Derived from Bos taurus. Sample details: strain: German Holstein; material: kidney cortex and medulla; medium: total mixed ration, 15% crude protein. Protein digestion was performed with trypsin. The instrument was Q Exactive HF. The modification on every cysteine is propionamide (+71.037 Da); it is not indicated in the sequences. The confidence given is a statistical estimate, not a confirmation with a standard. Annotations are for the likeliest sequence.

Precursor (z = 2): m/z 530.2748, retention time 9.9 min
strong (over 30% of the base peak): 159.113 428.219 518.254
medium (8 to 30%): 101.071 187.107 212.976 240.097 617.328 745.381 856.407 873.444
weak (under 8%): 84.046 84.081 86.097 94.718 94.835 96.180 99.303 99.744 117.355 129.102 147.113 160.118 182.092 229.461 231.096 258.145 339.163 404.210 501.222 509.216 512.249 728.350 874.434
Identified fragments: 147.113 y1; 404.210 y3; 518.254 y4; 617.328 y5; 745.381 y6; 873.444 y7; 187.107 b2; 129.102 y1-H2O; 258.145 y2-H2O; 501.222 y4-NH3; 728.350 y6-NH3; 856.407 y7-NH3; 428.219 y7-H2O^2+; 159.113 a2; 84.046 immonium E-H2O; 84.081 immonium K-NH3; 101.071 immonium Q
Peptide candidates:
1. SVQQVNQEK [0.99]
PTMs: none
Calculated monoisotopic mass: 1058.5356 Da
Share of listed intensity explained: 76%
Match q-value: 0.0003
Protein's organism: Bos taurus
Stretches of unproven order: S1-V2, Q7-E8